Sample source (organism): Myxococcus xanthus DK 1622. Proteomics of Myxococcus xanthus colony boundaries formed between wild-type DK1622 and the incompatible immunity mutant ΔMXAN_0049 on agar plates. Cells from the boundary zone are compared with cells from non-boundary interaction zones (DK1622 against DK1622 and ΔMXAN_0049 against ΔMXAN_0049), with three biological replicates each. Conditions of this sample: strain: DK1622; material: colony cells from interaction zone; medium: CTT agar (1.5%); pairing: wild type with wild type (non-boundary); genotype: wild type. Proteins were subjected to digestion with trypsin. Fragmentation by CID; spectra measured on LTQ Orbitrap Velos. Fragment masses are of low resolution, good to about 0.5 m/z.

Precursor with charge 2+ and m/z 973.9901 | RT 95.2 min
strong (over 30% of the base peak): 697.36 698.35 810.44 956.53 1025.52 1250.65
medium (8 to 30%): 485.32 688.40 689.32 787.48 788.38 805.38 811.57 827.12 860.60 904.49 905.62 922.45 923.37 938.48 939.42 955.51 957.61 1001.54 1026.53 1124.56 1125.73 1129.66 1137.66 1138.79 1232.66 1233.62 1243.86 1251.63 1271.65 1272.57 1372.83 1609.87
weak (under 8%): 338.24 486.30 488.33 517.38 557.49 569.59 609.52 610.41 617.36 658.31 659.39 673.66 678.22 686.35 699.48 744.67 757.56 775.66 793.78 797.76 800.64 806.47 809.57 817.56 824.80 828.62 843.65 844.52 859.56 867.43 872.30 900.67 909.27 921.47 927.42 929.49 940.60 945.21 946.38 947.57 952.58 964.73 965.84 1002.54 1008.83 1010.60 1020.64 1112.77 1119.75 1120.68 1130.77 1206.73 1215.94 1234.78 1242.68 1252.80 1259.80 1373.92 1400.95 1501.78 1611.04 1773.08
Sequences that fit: {"GFIQTEFVSQLPDFYR": "99%"}
Mods: none; Molecular formula: C92H131N21O26; Calculated monoisotopic mass: 1945.9574 Da; Precursor error: +4.2 ppm; Matched intensity: 50%; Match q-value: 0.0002; Protein match: Oxidoreductase, zinc-binding dehydrogenase family (MXAN_3170, Q1D7K0); Observed mass: 1945.966 Da; Order not fixed by the main ion series: G1-Q4, T5-E6, P12-D13, Y15-R16
Interpreted peaks: {"y2": 338.24, "y3": 485.32, "b6-H2O": 658.31, "y5": 697.36, "y5 isotope": 698.35, "b7-H2O": 805.38, "y6": 810.44, "y6 isotope": 811.57, "b8-H2O": 904.49, "y7-NH3": 921.47, "b8": 922.45, "b8 isotope": 923.37, "y7": 938.48, "y8": 1025.52, "y8 isotope": 1026.53, "y9": 1124.56, "y9 isotope": 1125.73, "b10": 1137.66, "b10 isotope": 1138.79, "b11-H2O": 1232.66, "b11": 1250.65, "b11 isotope": 1251.63, "y10": 1271.65, "y10 isotope": 1272.57, "y12": 1501.78, "b14": 1609.87, "b14 isotope": 1611.04}